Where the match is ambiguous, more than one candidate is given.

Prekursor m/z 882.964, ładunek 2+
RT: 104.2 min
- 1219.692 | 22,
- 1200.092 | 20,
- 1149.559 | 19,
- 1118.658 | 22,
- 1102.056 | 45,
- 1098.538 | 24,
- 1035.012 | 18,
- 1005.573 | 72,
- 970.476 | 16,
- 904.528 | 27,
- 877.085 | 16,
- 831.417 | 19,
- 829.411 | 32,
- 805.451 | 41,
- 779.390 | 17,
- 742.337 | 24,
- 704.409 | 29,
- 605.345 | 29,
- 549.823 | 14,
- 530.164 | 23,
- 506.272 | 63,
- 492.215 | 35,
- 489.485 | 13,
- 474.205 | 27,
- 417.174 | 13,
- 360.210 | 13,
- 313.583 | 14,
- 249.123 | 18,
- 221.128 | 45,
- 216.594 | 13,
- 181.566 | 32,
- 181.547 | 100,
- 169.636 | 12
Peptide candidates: {"ETWETITVTVVPAYR": 0.99}
Molecular formula: C81H125N19O25
Calculated mass: 1763.9094 Da
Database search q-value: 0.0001
Protein's organism: Mus musculus
Residues whose order the peaks leave open: E1-W3, P12-R15
Ions assigned: 1005.573: y9, 506.272: y4, 805.451: y7, 605.345: y5, 704.409: y6, 904.528: y8, 742.337: b6-H2O, 1118.658: y10, 1219.692: y11, 417.174: b3

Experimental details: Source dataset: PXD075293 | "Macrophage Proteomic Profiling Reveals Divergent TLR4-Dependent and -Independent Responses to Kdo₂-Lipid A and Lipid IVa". The sample originates from Mus musculus. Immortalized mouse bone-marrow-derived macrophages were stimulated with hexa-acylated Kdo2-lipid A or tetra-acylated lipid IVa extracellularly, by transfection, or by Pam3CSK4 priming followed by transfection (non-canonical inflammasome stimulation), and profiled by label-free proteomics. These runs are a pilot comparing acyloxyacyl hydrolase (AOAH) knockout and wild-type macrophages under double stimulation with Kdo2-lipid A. Sample details: strain: immortalized bone-marrow-derived macrophages (iBMDM); material: cells; genotype: wild type; treatment: Pam3CSK4 priming then transfected Kdo2-lipid A (double stimulation); time: 6 h priming then 24 h transfection. Cleaved with trypsin. Measured on LTQ Orbitrap Elite (HCD).